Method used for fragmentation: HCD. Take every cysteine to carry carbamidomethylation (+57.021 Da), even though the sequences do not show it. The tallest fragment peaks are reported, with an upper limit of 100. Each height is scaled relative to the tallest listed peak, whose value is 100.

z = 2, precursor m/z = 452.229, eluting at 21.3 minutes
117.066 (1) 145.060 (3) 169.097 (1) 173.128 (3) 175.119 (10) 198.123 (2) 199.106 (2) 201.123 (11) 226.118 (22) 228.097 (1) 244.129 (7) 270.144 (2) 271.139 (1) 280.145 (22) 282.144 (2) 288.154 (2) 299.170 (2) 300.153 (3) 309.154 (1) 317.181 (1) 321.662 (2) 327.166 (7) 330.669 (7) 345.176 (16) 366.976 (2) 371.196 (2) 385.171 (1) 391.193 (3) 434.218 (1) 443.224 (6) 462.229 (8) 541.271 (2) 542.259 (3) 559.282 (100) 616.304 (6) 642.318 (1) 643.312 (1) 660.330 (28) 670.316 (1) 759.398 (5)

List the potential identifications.
GSVTPATDR
Match confidence: 99%

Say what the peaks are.
117.066 is a2, 145.060 is b2, 169.097 is internal PA, 173.128 is internal VT-CO, 175.119 is y1, 199.106 is internal TP, 201.123 is internal VT, 226.118 is b3-H2O, 244.129 is b3, 270.144 is internal TPA, 271.139 is y5-H2O^2+, 280.145 is y5^2+, 288.154 is internal SVT, 317.181 is a4, 321.662 is y6-H2O^2+, 327.166 is b4-H2O, 330.669 is y6^2+, 345.176 is b4, 371.196 is y7-H2O^2+, 385.171 is internal PATD, 391.193 is y3, 443.224 is parent-H2O^2+, 462.229 is y4, 541.271 is y5-H2O, 542.259 is y5-NH3, 559.282 is y5, 642.318 is y6-H2O, 660.330 is y6, 759.398 is y7

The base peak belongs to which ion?
The ion at m/z 559.282 is y5, corresponding to the last 5 residues (PATDR), charge 1+.

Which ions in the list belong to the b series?
b2, b3 and b4.